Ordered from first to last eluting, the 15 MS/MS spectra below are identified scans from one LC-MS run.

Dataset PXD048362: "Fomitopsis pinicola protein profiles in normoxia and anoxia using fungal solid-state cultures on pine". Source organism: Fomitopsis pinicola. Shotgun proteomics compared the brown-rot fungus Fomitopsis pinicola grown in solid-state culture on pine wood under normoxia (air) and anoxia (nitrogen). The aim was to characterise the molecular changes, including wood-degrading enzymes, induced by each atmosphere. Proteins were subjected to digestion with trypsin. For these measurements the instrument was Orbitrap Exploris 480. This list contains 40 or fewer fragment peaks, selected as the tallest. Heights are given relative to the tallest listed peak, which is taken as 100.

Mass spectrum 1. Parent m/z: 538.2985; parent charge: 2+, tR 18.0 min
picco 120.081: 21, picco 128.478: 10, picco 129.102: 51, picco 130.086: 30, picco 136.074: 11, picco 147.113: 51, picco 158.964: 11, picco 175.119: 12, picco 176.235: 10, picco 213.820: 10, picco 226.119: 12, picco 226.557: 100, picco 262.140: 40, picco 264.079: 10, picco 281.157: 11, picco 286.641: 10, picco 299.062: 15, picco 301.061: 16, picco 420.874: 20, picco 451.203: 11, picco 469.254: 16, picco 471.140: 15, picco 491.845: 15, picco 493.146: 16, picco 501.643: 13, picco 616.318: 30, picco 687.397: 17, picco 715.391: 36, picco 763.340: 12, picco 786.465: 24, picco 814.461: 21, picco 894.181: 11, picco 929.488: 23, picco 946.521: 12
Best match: RPSQFVVDK
Confidence: 99%
Theoretical neutral mass: 1074.5822 Da
Backbone bonds with an ion: 5 of 8
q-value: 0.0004
From protein: Cytochrome b5 heme-binding domain-containing protein (FOMPIDRAFT_1138891, S8ERQ4)
Peaks accounted for:
120.081  F immonium
129.102  y1-H2O
130.086  y1-NH3
147.113  y1
262.140  y2
469.254  b4
616.318  b5
687.397  a6
715.391  b6
786.465  a7
814.461  b7
929.488  b8

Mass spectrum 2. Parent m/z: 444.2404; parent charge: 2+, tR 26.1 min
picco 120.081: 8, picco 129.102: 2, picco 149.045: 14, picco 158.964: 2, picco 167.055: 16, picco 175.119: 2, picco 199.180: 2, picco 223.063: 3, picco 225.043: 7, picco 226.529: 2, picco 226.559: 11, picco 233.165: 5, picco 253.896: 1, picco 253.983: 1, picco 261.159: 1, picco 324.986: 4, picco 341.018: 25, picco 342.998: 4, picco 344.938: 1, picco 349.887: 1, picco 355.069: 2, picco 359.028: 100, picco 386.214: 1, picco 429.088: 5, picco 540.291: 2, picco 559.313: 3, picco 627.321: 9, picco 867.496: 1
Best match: FLSGPPGGR
Confidence: 90%
Theoretical neutral mass: 886.4661 Da
Backbone bonds with an ion: 4 of 8
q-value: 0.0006
Peaks accounted for:
120.081  F immonium
175.119  y1
233.165  a2
261.159  b2
386.214  y4
540.291  y6
627.321  y7

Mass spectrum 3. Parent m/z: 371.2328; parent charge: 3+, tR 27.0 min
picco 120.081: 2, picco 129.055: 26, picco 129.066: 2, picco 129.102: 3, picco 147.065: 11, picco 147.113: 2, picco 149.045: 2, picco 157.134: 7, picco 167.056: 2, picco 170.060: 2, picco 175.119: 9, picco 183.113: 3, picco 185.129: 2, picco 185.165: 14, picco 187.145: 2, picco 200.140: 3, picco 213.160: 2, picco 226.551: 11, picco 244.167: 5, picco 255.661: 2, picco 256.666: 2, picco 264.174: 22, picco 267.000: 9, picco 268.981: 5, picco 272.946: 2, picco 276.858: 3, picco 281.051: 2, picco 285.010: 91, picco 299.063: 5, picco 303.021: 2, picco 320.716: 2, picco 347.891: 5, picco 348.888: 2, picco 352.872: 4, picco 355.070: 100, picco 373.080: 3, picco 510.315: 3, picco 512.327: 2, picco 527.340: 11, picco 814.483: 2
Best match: ALLNQLKSPK
Confidence: 90%
Theoretical neutral mass: 1110.6761 Da
Backbone bonds with an ion: 4 of 9
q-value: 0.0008
Peaks accounted for:
129.102  y1-H2O
147.113  y1
157.134  a2
185.129  b2
244.167  y2
814.483  y7

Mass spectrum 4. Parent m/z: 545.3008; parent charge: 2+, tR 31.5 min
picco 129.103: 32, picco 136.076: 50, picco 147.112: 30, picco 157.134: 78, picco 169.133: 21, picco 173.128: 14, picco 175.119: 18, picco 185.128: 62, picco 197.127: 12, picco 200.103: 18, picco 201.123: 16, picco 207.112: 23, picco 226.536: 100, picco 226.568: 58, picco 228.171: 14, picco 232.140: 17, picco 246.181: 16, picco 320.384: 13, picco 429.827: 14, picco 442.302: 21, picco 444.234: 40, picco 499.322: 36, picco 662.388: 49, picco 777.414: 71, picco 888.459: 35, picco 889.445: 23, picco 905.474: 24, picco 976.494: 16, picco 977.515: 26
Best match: LAQDYGPVVK
Confidence: 85%
Competing matches: IAQDYGPVVK - 10%
I/L variants: identical fragment masses.
Theoretical neutral mass: 1088.5866 Da
Backbone bonds with an ion: 7 of 9
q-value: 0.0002
Peaks accounted for (best match):
129.103  y1-H2O
136.076  Y immonium
147.112  y1
157.134  a2
169.133  PV-CO internal
185.128  b2
197.127  PV internal
200.103  AQ internal
228.171  y2-H2O
246.181  y2
442.302  y4
444.234  y8-H2O++
499.322  y5
662.388  y6
777.414  y7
905.474  y8

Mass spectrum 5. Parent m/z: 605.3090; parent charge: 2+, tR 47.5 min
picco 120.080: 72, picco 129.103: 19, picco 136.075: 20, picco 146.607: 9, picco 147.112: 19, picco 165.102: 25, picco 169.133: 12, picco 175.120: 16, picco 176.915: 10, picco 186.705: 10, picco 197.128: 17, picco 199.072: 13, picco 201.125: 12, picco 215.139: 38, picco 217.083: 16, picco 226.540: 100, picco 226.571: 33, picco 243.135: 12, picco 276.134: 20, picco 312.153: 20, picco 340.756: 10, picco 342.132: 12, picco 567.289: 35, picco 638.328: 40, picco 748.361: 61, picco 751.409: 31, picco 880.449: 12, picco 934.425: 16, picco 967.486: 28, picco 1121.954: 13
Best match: ELSELAGYTAR
Confidence: 99%
Theoretical neutral mass: 1208.6037 Da
Backbone bonds with an ion: 6 of 10
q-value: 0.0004
From protein: ABC transporter domain-containing protein (FOMPIDRAFT_1030989, S8E2Q7)
Peaks accounted for:
136.075  Y immonium
175.120  y1
215.139  a2
243.135  b2
312.153  b3-H2O
567.289  y5
638.328  y6
751.409  y7
880.449  y8
967.486  y9

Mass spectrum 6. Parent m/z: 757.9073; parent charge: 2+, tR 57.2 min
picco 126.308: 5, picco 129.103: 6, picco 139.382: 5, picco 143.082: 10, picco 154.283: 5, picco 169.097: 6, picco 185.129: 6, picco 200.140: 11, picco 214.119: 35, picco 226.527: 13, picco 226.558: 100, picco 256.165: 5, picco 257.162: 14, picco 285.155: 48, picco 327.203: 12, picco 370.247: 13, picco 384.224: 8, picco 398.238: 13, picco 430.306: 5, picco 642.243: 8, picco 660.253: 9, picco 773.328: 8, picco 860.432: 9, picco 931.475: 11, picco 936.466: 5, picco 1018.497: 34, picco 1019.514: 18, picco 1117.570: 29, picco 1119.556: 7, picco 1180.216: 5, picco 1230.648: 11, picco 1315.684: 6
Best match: AAAAIVSAEDADAIVK
Confidence: 99%
Theoretical neutral mass: 1513.7988 Da
Backbone bonds with an ion: 8 of 15
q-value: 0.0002
From protein: Ketoreductase domain-containing protein (FOMPIDRAFT_67625, S8G615)
Peaks accounted for:
129.103  y1-H2O
143.082  b2
185.129  AI internal
214.119  b3
256.165  AAI internal
257.162  a4
285.155  b4
327.203  AAAI internal
370.247  a5
398.238  b5
430.306  y4
860.432  y8
931.475  y9
1018.497  y10
1117.570  y11
1230.648  y12

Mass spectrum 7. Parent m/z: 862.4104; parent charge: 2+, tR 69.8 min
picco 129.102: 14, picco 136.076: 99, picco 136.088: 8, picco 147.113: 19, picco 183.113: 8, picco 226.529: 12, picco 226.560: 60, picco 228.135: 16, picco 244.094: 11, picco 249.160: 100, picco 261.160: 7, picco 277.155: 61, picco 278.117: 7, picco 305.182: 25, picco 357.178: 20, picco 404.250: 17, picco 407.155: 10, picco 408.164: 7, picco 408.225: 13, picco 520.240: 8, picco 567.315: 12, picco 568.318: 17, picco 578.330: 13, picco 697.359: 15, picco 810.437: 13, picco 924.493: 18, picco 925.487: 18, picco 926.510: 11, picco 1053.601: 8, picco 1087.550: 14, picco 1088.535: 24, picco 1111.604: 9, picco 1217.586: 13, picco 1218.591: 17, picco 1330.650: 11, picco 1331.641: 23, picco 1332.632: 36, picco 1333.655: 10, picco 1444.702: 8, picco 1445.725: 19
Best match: GDGTTDDTAALQAVFNK
Confidence: 90%
Theoretical neutral mass: 1722.8061 Da
Backbone bonds with an ion: 5 of 16
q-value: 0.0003
From protein: Rhamnogalacturonase A/B/Epimerase-like pectate lyase domain-containing protein (FOMPIDRAFT_68535, S8G7F5)
Peaks accounted for:
129.102  y1-H2O
147.113  y1
261.160  y2
408.225  y3
578.330  y5
697.359  y13++

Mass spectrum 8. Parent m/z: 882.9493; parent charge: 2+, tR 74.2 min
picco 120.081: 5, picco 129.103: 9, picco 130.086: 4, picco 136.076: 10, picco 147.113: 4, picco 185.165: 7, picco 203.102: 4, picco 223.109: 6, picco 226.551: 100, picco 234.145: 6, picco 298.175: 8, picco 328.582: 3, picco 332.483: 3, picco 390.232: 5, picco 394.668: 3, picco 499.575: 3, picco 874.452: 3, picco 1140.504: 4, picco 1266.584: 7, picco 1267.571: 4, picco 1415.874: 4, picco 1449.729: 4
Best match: TTIMKDFVEFYGVSK
Confidence: 90%
Theoretical neutral mass: 1763.8804 Da
Backbone bonds with an ion: 5 of 14
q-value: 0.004
From protein: Alpha-1,4 glucan phosphorylase (FOMPIDRAFT_1124792, S8FLU7)
Peaks accounted for:
120.081  F immonium
129.103  y1-H2O
130.086  y1-NH3
136.076  Y immonium
147.113  y1
203.102  b2
234.145  y2
298.175  b3-H2O
390.232  y4
1449.729  y12

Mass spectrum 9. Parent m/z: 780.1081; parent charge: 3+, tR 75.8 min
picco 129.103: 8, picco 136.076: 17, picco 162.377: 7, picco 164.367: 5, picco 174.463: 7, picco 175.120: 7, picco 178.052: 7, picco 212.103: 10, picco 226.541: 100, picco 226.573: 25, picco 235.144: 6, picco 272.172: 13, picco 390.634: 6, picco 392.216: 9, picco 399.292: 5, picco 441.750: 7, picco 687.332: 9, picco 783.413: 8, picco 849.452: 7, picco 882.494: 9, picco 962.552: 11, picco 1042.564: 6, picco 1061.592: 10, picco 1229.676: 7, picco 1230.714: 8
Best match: M(+15.99)RPLTPAVLNPAVLNVQYAVR
Confidence: 90%
Theoretical neutral mass: 2337.2991 Da
Backbone bonds with an ion: 7 of 20
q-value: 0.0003
From protein: Aminotransferase class I/classII large domain-containing protein (FOMPIDRAFT_1056176, S8DI93)
Peaks accounted for:
136.076  Y immonium
175.120  y1
392.216  b7++
441.750  b8++
783.413  b7
849.452  y7
882.494  b8
962.552  y8
1061.592  y9
1229.676  y11

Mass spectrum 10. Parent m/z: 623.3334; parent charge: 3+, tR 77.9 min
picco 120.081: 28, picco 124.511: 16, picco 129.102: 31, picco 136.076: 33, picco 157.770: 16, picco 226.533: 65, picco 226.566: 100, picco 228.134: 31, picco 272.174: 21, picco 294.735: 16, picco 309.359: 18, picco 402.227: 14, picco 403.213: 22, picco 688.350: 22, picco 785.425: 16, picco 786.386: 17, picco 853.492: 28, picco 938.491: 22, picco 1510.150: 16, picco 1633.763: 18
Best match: GGIAYLVQQHLGLDMPR
Confidence: 90%
Theoretical neutral mass: 1866.9774 Da
Backbone bonds with an ion: 6 of 16
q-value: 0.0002
Peaks accounted for:
136.076  Y immonium
228.134  b3
272.174  y2
403.213  y3
688.350  y6
785.425  y13++
938.491  y8

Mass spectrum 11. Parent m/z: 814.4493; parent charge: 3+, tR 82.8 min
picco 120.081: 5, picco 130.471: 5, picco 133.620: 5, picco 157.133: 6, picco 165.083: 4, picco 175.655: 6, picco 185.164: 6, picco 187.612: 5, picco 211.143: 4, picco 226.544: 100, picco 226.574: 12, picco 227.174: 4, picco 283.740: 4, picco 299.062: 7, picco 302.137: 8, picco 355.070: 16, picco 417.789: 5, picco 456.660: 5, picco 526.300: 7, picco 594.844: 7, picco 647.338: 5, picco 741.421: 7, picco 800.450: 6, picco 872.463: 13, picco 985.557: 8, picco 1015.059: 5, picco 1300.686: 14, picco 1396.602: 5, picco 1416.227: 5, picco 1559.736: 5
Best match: LATEAAVSVLSVDSIIMSKPAGGPK
Confidence: 90%
Theoretical neutral mass: 2440.3247 Da
Backbone bonds with an ion: 6 of 24
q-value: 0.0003
Peaks accounted for:
157.133  a2
302.137  ATE internal
526.300  y6
741.421  y8
800.450  y16++
872.463  y9
985.557  y10
1300.686  y13

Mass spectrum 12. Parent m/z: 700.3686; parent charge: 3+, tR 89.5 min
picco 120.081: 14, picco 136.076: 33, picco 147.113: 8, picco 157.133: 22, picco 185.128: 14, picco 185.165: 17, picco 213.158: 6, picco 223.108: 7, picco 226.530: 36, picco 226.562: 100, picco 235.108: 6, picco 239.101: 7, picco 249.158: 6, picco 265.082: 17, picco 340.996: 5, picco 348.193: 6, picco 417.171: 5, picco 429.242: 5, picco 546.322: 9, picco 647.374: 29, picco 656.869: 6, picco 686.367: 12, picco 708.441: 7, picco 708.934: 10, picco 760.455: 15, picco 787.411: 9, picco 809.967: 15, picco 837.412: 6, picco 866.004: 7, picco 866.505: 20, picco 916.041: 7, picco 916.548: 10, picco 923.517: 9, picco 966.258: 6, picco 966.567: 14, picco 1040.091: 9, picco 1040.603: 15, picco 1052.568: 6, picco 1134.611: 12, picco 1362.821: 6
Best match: LVSFLASEEAEYITGQTIK
Confidence: 90%
Theoretical neutral mass: 2098.0834 Da
Backbone bonds with an ion: 7 of 18
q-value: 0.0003
Peaks accounted for:
120.081  F immonium
136.076  Y immonium
147.113  y1
185.165  a2
213.158  b2
348.193  SFL internal
429.242  b4-H2O
546.322  y5
647.374  y6
760.455  y7
923.517  y8
1052.568  y9

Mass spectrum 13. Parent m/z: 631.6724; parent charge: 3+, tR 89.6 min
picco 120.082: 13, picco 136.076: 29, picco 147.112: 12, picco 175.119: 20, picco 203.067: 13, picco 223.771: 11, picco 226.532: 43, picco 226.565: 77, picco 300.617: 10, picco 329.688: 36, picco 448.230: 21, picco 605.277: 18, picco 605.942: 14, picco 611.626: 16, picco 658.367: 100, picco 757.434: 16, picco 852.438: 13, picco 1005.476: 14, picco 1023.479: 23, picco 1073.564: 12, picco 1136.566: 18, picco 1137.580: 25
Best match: VDTRYPFGSLVPLWSR
Confidence: 90%
Theoretical neutral mass: 1891.9945 Da
Backbone bonds with an ion: 5 of 15
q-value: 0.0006
From protein: Mitochondrial carrier protein (FOMPIDRAFT_1023356, S8E8D5)
Peaks accounted for:
120.082  F immonium
136.076  Y immonium
175.119  y1
329.688  y5++
448.230  y3
658.367  y5
757.434  y6
1005.476  b9-H2O
1023.479  b9
1136.566  b10

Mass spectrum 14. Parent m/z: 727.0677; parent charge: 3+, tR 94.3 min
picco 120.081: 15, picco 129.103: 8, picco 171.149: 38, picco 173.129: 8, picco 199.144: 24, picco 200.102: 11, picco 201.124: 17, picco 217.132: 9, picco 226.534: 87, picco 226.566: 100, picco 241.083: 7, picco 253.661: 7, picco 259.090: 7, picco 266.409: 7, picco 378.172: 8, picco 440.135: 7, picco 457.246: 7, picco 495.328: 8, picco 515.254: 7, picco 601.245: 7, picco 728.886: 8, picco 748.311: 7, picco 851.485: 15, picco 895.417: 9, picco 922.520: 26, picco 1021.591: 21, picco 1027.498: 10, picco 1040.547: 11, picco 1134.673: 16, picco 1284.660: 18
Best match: VVEEFGGIDVLVANAGIALHR
Confidence: 90%
Theoretical neutral mass: 2178.1797 Da
Backbone bonds with an ion: 5 of 20
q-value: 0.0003
From protein: NAD-binding protein (FOMPIDRAFT_86503, S8FEM8)
Peaks accounted for:
120.081  F immonium
171.149  a2
199.144  b2
851.485  y8
922.520  y9
1021.591  y10
1027.498  b10-H2O
1134.673  y11

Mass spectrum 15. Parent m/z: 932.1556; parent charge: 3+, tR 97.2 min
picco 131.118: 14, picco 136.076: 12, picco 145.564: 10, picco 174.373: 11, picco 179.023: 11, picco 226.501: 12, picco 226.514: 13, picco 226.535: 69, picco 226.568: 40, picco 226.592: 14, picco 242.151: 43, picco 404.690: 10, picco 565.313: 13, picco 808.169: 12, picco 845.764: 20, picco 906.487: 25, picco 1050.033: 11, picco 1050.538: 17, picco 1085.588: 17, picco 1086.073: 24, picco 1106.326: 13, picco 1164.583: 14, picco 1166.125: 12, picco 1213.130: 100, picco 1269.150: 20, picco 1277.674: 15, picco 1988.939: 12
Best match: LQQPSAAATDLQTFIRPYLDQYVR
Confidence: 90%
Theoretical neutral mass: 2793.4450 Da
Backbone bonds with an ion: 7 of 23
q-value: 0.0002
From protein: LAG1-DNAbind-domain-containing protein (FOMPIDRAFT_136788, S8FV28)
Peaks accounted for:
136.076  Y immonium
242.151  b2
565.313  y4
906.487  y14++
1050.033  y17++
1050.538  y17++ iso1
1085.588  y18++
1164.583  y20++
1213.130  y21++